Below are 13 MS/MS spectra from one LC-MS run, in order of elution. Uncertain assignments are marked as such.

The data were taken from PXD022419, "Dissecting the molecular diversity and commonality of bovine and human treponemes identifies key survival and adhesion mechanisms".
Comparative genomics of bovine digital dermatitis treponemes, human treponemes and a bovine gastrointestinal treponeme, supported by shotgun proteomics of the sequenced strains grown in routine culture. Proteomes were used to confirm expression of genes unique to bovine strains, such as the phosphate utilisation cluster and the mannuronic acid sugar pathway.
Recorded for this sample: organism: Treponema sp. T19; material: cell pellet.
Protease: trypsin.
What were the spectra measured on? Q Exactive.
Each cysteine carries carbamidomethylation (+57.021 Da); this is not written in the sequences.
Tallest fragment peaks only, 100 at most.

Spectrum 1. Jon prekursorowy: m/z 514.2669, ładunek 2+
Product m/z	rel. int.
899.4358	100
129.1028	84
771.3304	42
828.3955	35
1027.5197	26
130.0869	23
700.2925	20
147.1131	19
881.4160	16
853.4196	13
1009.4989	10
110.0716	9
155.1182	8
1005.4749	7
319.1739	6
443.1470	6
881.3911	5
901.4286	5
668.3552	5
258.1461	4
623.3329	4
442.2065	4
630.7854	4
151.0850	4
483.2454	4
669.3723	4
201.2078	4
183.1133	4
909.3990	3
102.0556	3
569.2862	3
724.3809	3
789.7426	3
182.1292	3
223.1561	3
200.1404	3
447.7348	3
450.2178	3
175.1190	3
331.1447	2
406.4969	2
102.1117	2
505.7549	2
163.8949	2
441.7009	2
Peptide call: KACVAVTEK with a sodium ion in place of a proton (+21.982 Da) (unlocalised)
Reliability: 90%
Peak annotations: {"147.1131": "y1 +K", "569.2862": "y5", "668.3552": "y6 +V", "828.3955": "y7 +C", "899.4358": "y8 +A", "450.2178": "y8^2+", "200.1404": "b2 +KA", "881.4160": "b8", "129.1028": "y1-18", "130.0869": "y1-17", "441.7009": "y8-17^2+", "182.1292": "b2-18", "183.1133": "b2-17", "442.2065": "b4-17", "853.4196": "a8", "505.7549": "precursor-17^2+", "1027.5197": "precursor", "331.1447": "internal ACV"}

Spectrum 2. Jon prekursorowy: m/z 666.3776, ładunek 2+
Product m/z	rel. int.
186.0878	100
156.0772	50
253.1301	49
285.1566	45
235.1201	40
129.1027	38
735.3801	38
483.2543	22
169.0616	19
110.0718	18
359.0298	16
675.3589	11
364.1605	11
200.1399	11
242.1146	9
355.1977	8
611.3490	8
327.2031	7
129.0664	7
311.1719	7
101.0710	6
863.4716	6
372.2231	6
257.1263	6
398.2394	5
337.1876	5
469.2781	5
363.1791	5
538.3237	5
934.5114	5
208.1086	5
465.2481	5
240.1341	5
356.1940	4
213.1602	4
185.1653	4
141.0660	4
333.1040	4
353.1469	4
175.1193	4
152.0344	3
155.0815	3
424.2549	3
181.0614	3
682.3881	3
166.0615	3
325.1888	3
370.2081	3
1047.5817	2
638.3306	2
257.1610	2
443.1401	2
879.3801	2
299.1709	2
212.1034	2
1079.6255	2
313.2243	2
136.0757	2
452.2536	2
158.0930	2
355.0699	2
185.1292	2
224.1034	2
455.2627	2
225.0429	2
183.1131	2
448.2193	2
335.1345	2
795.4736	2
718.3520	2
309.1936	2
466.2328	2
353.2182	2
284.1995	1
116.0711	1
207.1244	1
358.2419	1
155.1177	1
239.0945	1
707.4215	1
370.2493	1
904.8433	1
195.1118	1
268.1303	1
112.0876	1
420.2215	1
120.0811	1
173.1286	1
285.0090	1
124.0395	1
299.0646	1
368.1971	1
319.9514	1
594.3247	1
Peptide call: GQVLAKPGSIQPH
Reliability: 99%
Modified residues: none
Elemental formula: C59H98N18O17
Matched intensity: 69%
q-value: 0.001
Peak annotations: {"156.0772": "y1 +H", "253.1301": "y2 +P", "638.3306": "y6", "735.3801": "y7 +P", "368.1971": "y7^2+", "863.4716": "y8 +K", "934.5114": "y9 +A", "186.0878": "b2 +GQ", "285.1566": "b3 +V", "398.2394": "b4 +L", "469.2781": "b5 +A", "1079.6255": "b11", "235.1201": "y2-18", "363.1791": "y3-18", "364.1605": "y3-17", "718.3520": "y7-17", "169.0616": "b2-17", "268.1303": "b3-17", "452.2536": "b5-17", "158.0930": "a2", "257.1610": "a3", "155.0815": "internal PG", "185.1292": "internal LA", "185.1653": "internal VL-28", "200.1399": "internal AK", "213.1602": "internal VL", "224.1034": "internal PGS-18", "242.1146": "internal PGS", "284.1995": "internal VLA", "313.2243": "internal LAK", "355.1977": "internal PGSI", "370.2081": "internal KPGS", "483.2543": "internal PGSIQ", "101.0710": "imm. Q", "110.0718": "imm. H"}

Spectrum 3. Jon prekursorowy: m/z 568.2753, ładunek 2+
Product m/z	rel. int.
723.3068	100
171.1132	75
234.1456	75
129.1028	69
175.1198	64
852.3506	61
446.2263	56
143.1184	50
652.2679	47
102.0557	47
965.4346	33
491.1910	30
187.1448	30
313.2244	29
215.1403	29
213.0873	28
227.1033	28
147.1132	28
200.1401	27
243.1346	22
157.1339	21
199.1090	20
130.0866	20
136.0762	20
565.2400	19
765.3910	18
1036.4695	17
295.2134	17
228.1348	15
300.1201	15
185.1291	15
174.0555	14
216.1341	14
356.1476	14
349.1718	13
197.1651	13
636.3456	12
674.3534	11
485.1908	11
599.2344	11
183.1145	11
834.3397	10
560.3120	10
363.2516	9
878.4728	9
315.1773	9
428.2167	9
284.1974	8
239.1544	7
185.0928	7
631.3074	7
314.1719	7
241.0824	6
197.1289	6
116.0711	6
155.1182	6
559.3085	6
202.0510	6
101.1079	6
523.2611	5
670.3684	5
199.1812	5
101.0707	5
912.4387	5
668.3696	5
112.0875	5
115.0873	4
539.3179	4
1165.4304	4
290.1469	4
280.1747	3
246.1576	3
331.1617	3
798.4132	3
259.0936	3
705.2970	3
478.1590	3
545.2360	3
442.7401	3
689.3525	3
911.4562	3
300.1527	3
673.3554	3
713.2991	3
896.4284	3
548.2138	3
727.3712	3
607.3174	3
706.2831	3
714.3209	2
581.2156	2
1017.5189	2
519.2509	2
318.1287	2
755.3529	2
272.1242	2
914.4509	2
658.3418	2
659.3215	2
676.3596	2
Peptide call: VALEASGW[+31.9898]DR
Reliability: 90%
Modified residues: dioxidation on W8
Elemental formula: C48H74N14O18
Matched intensity: 39%
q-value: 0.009
Peak annotations: {"175.1198": "y1 +R", "290.1469": "y2 +D", "565.2400": "y4 +GW[+31.9898]", "652.2679": "y5 +S", "723.3068": "y6 +A", "852.3506": "y7 +E", "965.4346": "y8 +L", "1036.4695": "y9 +A", "171.1132": "b2 +VA", "284.1974": "b3 +L", "491.1910": "y3-17", "548.2138": "y4-17", "318.1287": "y5-17^2+", "705.2970": "y6-18", "706.2831": "y6-17", "834.3397": "y7-18", "143.1184": "a2", "314.1719": "internal ALE", "478.1590": "internal SGW[+31.9898]D", "102.0557": "imm. E", "112.0875": "imm. R-17"}

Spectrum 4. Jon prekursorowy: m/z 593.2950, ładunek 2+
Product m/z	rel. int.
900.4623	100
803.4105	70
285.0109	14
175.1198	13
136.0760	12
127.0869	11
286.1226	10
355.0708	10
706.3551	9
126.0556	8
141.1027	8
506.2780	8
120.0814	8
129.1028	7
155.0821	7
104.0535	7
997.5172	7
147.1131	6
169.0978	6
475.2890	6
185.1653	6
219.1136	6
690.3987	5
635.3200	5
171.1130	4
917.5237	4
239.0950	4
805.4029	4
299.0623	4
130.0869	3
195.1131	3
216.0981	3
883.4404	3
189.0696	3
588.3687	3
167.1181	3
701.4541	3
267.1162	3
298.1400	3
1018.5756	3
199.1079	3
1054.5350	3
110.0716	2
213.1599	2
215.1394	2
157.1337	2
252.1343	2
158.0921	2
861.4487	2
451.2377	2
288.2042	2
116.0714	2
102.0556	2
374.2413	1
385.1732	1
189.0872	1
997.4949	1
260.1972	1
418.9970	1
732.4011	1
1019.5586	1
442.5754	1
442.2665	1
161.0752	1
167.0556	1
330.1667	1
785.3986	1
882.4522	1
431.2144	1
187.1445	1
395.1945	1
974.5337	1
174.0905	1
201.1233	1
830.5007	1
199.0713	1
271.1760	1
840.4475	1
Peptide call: MGPPPAESMLR
Reliability: 99%
Modified residues: none
Elemental formula: C50H84N14O15S2
Matched intensity: 64%
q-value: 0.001
Peak annotations: {"175.1198": "y1 +R", "288.2042": "y2 +L", "506.2780": "y4 +SM", "635.3200": "y5 +E", "706.3551": "y6 +A", "803.4105": "y7 +P", "900.4623": "y8 +P", "997.5172": "y9 +P", "1054.5350": "y10 +G", "189.0696": "b2 +MG", "286.1226": "b3 +P", "158.0921": "y1-17", "271.1760": "y2-17", "785.3986": "y7-18", "882.4522": "y8-18", "883.4404": "y8-17", "161.0752": "a2", "127.0869": "internal GP-28", "141.1027": "internal PA-28", "155.0821": "internal GP", "167.1181": "internal PP-28", "169.0978": "internal PA", "195.1131": "internal PP", "252.1343": "internal GPP", "298.1400": "internal PAE", "385.1732": "internal PAES", "395.1945": "internal PPAE", "102.0556": "imm. E", "104.0535": "imm. M"}

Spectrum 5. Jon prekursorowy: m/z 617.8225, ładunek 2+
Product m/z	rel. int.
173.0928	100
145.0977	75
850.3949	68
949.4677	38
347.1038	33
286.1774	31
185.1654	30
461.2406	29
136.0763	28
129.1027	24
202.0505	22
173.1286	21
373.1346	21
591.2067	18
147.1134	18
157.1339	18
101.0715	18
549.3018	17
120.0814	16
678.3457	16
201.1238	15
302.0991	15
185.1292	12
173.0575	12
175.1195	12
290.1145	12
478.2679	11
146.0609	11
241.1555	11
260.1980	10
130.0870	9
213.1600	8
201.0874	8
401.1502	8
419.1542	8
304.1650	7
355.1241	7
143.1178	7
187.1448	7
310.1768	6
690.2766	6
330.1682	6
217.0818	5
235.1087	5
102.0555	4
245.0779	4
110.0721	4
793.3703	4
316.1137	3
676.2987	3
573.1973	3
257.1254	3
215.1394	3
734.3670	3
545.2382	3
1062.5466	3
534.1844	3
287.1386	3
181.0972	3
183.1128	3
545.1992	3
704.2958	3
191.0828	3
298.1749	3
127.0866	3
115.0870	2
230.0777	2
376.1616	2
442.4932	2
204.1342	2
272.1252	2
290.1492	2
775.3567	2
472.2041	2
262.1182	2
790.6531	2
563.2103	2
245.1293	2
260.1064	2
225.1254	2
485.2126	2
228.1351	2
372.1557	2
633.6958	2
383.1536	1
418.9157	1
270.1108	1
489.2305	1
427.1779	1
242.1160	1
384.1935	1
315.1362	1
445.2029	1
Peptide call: TAIVGDEAW[+31.9898]IK
Reliability: 90%
Modified residues: dioxidation on W9
Elemental formula: C55H87N13O19
Matched intensity: 63%
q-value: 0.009
Peak annotations: {"147.1134": "y1 +K", "260.1980": "y2 +I", "478.2679": "y3 +W[+31.9898]", "549.3018": "y4 +A", "678.3457": "y5 +E", "793.3703": "y6 +D", "850.3949": "y7 +G", "949.4677": "y8 +V", "1062.5466": "y9 +I", "173.0928": "b2 +TA", "286.1774": "b3 +I", "129.1027": "y1-18", "130.0870": "y1-17", "461.2406": "y3-17", "145.0977": "a2", "157.1339": "internal AI-28", "173.0575": "internal GD", "185.1292": "internal AI", "185.1654": "internal IV-28", "201.0874": "internal EA", "213.1600": "internal IV", "217.0818": "internal DE-28", "245.0779": "internal DE", "262.1182": "internal AW[+31.9898]-28", "272.1252": "internal VGD", "290.1145": "internal AW[+31.9898]", "302.0991": "internal GDE", "316.1137": "internal DEA", "373.1346": "internal GDEA", "534.1844": "internal DEAW[+31.9898]", "102.0555": "imm. E"}

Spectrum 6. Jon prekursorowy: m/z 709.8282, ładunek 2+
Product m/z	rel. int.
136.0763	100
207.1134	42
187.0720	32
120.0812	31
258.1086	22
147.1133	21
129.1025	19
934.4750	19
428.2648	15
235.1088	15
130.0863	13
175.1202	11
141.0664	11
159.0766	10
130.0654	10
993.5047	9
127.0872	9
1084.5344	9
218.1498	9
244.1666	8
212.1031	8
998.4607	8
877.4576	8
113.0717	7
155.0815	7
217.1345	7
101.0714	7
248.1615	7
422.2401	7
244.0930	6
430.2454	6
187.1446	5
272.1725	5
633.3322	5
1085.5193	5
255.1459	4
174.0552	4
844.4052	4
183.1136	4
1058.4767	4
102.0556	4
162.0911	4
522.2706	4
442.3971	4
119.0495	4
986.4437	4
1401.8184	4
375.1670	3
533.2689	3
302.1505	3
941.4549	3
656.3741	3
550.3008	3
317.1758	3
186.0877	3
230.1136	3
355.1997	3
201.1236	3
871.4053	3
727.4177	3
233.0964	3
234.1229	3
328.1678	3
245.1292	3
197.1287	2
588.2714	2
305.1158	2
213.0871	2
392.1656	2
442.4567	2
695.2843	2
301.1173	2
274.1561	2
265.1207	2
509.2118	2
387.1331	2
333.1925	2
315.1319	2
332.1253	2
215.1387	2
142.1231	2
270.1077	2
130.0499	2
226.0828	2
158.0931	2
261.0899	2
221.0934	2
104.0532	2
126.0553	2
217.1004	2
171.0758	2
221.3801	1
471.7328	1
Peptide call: ADAYGPFM[+15.9949]QGFAK
Reliability: 99%
Modified residues: oxidation on M8
Elemental formula: C65H91N15O19S
Matched intensity: 64%
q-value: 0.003
Peak annotations: {"147.1133": "y1 +K", "218.1498": "y2 +A", "422.2401": "y4 +GF", "550.3008": "y5 +Q", "844.4052": "y7 +FM[+15.9949]", "941.4549": "y8 +P", "998.4607": "y9 +G", "187.0720": "b2 +AD", "258.1086": "b3 +A", "129.1025": "y1-18", "130.0863": "y1-17", "201.1236": "y2-17", "533.2689": "y5-17", "633.3322": "y6-64", "877.4576": "y8-64", "934.4750": "y9-64", "159.0766": "a2", "230.1136": "a3", "127.0872": "internal GP-28", "155.0815": "internal GP", "158.0931": "internal QG-28", "186.0877": "internal QG", "207.1134": "internal AY-28", "217.1345": "internal PF-28", "221.0934": "internal YG", "235.1088": "internal AY", "245.1292": "internal PF", "302.1505": "internal GPF", "392.1656": "internal PFM[+15.9949]", "101.0714": "imm. Q", "104.0532": "imm. M", "120.0812": "imm. F", "136.0763": "imm. Y"}

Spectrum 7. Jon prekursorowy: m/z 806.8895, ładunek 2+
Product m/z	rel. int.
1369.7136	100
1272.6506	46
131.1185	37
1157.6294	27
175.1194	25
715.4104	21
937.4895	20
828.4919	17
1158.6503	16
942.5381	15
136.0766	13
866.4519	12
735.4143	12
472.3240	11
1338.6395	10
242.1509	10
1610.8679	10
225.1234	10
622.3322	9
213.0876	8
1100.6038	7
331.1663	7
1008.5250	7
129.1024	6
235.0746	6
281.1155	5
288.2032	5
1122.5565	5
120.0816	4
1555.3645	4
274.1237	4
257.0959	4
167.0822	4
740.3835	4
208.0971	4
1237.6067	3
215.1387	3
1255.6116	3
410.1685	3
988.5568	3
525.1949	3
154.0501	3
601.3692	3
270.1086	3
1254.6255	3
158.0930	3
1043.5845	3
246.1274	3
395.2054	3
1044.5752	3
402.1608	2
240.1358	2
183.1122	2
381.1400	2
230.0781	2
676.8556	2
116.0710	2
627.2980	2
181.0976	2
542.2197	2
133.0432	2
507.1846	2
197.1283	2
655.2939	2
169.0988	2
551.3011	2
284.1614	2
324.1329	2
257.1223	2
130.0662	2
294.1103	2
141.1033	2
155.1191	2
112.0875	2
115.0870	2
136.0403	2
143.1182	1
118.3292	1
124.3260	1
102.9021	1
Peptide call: LCTDNAAMIAGVGYR at M+1
Reliability: 99%
Modified residues: only the fixed ones
Elemental formula: C67H110N20O22S2
Matched intensity: 24%
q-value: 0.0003
Peak annotations: {"175.1194": "y1 +R", "395.2054": "y3 +GY", "551.3011": "y5 +GV", "622.3322": "y6 +A", "735.4143": "y7 +I", "866.4519": "y8 +M", "937.4895": "y9 +A", "1008.5250": "y10 +A", "1122.5565": "y11 +N", "1237.6067": "y12 +D", "1338.6395": "y13 +T", "274.1237": "b2 +LC", "158.0930": "y1-17", "246.1274": "a2", "242.1509": "internal IAG", "257.1223": "internal NAA", "402.1608": "internal TDNA", "112.0875": "imm. R-17", "133.0432": "imm. C(cam)", "136.0766": "imm. Y"}

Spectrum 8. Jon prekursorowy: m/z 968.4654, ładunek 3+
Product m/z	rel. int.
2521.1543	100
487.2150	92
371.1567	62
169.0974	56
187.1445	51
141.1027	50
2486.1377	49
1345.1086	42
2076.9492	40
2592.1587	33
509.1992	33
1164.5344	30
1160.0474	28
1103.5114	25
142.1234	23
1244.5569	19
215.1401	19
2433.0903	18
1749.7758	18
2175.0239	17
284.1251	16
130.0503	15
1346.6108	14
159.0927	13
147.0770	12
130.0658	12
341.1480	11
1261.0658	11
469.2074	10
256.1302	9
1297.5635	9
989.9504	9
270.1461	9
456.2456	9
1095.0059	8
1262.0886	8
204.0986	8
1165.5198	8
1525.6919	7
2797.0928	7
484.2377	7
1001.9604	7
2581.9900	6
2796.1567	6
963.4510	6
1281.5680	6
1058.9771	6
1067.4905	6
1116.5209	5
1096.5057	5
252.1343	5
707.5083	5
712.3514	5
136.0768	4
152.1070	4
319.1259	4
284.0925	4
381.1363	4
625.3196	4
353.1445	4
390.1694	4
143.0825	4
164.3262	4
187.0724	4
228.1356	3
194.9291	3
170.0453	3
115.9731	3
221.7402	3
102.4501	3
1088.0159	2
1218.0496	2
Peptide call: no peptide assigned

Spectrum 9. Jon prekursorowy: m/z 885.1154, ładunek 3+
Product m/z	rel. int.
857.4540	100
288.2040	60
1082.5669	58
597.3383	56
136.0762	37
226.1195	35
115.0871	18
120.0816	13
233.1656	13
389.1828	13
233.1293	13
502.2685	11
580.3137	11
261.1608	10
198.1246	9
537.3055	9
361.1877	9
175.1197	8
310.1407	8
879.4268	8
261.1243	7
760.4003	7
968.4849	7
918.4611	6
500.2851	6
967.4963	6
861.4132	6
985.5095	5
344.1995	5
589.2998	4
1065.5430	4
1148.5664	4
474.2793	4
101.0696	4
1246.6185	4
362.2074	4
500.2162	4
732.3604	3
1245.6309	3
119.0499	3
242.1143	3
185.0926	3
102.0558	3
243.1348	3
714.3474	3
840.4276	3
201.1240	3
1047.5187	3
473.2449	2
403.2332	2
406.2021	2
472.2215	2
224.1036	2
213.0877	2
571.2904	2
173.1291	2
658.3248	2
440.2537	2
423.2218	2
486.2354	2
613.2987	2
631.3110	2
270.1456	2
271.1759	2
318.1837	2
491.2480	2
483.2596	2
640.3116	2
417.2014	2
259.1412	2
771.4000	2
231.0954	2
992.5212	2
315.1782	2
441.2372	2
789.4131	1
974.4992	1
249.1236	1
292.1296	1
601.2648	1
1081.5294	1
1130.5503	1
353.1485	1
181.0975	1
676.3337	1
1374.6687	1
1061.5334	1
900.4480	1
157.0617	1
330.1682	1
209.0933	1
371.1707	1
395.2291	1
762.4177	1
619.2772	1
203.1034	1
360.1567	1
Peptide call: none found

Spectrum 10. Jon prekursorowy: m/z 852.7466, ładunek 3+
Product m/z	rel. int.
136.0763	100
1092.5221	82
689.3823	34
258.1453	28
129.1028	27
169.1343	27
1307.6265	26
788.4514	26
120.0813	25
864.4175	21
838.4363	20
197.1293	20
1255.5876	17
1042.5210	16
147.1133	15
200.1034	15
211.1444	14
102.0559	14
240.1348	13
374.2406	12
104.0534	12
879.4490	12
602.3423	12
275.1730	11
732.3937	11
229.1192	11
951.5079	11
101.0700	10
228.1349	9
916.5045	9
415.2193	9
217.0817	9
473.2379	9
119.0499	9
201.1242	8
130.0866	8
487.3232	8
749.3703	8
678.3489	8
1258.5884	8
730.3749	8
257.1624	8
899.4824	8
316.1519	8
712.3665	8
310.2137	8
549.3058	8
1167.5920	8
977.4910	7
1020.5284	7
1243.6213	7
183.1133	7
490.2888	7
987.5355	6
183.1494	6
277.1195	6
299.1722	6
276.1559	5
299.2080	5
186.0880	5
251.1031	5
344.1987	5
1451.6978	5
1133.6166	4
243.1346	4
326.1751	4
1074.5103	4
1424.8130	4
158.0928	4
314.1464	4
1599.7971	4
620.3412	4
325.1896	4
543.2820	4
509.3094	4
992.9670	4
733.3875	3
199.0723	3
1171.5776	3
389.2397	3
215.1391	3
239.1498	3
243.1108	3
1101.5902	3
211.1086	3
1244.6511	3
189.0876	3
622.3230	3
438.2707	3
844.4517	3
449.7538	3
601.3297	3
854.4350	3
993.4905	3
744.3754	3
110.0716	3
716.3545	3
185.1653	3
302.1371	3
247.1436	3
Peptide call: LPVLGNDEITDMSEYFNQTIEK
Reliability: 75%
Peak annotations: {"147.1133": "y1 +K", "276.1559": "y2 +E", "389.2397": "y3 +I", "490.2888": "y4 +T", "732.3937": "y6 +NQ", "879.4490": "y7 +F", "1042.5210": "y8 +Y", "1171.5776": "y9 +E", "1258.5884": "y10 +S", "211.1444": "b2 +LP", "310.2137": "b3 +V", "838.4363": "b8", "951.5079": "b9 +I", "1167.5920": "b11 +TD", "129.1028": "y1-18", "130.0866": "y1-17", "258.1453": "y2-18", "183.1494": "a2", "101.0700": "imm. Q", "102.0559": "imm. E", "104.0534": "imm. M", "120.0813": "imm. F", "136.0763": "imm. Y"}

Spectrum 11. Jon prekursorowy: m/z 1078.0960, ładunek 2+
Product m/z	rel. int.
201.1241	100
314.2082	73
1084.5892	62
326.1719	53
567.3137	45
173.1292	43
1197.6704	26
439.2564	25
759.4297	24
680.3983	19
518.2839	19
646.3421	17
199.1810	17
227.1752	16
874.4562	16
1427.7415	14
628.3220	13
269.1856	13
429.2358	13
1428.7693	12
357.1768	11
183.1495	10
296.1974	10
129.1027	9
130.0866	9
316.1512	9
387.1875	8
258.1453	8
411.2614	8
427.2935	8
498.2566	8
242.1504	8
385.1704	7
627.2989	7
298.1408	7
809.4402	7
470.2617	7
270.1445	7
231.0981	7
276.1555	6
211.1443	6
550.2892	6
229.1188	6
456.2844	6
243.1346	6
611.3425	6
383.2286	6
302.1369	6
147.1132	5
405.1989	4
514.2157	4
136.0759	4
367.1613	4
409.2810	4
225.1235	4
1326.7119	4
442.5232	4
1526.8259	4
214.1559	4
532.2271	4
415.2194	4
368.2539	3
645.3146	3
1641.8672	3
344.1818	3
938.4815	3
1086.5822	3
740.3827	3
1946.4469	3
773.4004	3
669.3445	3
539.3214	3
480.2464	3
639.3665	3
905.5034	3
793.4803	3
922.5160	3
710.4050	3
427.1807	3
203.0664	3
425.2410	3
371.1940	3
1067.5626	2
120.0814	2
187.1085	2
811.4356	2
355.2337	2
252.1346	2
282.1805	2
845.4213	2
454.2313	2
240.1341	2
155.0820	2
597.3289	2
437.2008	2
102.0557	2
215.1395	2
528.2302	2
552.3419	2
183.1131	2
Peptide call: no confident match

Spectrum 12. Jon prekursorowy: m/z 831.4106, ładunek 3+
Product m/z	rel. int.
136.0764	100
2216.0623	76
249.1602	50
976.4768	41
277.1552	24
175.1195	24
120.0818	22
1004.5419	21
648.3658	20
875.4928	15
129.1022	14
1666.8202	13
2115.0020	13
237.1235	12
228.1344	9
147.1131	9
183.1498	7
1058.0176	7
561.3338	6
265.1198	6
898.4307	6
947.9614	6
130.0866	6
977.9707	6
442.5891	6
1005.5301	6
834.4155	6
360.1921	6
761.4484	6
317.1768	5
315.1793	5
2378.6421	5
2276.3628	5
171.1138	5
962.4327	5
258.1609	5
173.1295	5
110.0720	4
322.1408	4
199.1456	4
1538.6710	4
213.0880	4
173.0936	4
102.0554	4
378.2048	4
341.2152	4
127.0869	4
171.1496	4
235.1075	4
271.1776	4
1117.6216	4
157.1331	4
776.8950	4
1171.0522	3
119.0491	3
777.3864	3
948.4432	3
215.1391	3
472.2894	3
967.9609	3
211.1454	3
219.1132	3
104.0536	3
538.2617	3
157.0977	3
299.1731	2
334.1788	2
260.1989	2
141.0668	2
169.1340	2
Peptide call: LYTYGVENPMNAIENLSATTLR and a sodium ion in place of a proton (+21.982 Da), position not fixed by the fragments
Reliability: 90%
Peak annotations: {"175.1195": "y1 +R", "561.3338": "y5", "648.3658": "y6 +S", "761.4484": "y7 +L", "875.4928": "y8 +N", "1004.5419": "y9 +E", "1117.6216": "y10 +I", "898.4307": "y16^2+", "947.9614": "y17^2+ +V", "976.4768": "y18^2+ +G", "2115.0020": "y19 +Y", "1058.0176": "y19^2+", "2216.0623": "y20 +T", "277.1552": "b2 +LY", "378.2048": "b3 +T", "962.4327": "b8", "271.1776": "y2-17", "472.2894": "y4-18", "967.9609": "y18-17^2+", "360.1921": "b3-18", "249.1602": "a2", "129.1022": "internal GV-28", "157.0977": "internal GV", "173.0936": "internal AT", "215.1391": "internal TL", "228.1344": "internal NL", "237.1235": "internal YT-28", "265.1198": "internal YT", "299.1731": "internal NAI", "322.1408": "internal TYG", "102.0554": "imm. E", "104.0536": "imm. M", "136.0764": "imm. Y"}

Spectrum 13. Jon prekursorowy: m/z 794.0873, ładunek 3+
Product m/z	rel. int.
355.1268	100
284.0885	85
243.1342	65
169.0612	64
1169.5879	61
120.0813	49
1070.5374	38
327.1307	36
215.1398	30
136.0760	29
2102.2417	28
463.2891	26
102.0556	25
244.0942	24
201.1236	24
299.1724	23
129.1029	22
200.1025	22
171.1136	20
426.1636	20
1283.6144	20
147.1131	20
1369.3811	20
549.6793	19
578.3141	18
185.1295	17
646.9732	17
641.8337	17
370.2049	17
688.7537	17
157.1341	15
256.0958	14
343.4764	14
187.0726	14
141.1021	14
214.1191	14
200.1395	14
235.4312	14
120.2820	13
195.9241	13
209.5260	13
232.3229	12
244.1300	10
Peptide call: EGDAAQVAILELVDYTLDKSTK at M+1
Reliability: 90%
Modified residues: none
Elemental formula: C104H171N25O38
Matched intensity: 60%
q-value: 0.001
Peak annotations: {"147.1131": "y1 +K", "463.2891": "y4 +KST", "578.3141": "y5 +D", "1070.5374": "y9", "187.0726": "b2 +EG", "129.1029": "y1-18", "169.0612": "b2-18", "284.0885": "b3-18", "355.1268": "b4-18", "426.1636": "b5-18", "102.0556": "a1", "157.1341": "internal AI-28", "171.1136": "internal VA", "185.1295": "internal AI", "200.1025": "internal AQ", "215.1398": "internal TL", "243.1342": "internal LE", "244.0942": "internal GDA", "244.1300": "internal DK", "299.1724": "internal AQV", "136.0760": "imm. Y"}